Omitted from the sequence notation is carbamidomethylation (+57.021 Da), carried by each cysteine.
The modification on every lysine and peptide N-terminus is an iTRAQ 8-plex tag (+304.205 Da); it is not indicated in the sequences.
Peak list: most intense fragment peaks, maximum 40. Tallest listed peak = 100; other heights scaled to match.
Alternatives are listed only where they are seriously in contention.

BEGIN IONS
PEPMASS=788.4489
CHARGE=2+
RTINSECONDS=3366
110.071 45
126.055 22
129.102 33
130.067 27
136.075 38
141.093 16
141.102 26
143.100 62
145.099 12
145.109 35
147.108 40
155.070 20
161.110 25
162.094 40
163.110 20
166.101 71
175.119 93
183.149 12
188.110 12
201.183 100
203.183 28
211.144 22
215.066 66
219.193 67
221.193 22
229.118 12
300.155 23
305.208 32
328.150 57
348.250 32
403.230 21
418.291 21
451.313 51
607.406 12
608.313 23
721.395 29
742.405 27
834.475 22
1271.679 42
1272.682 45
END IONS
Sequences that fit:
1. SSEIIPLELDR (0.99)
PTMs: only the fixed ones | Explained intensity: 18% | Protein's organism: Drosophila melanogaster | Stretches of unproven order: S1-E3, P6-E8, L9-D10
Fragment annotation: y1+ at 175.119 | intact tag at 305.208 | b4+ at 721.395 | y6+ at 742.405 | b3+ at 608.313 | b5+ at 834.475 | y3+ at 403.230

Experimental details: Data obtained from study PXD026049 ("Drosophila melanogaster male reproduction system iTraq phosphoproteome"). This one is from Drosophila melanogaster. The study asks how Wolbachia (wMel) infection changes the phosphoproteome of the male reproductive system of Drosophila melanogaster, in relation to spermatogenesis. Male reproductive systems from Wolbachia-infected flies and uninfected (Wolbachia-free) flies were compared in three biological replicates each using iTRAQ labelling and phosphopeptide enrichment. Proteins were digested with trypsin. Precursors were fragmented using HCD; instrument: Q Exactive HF.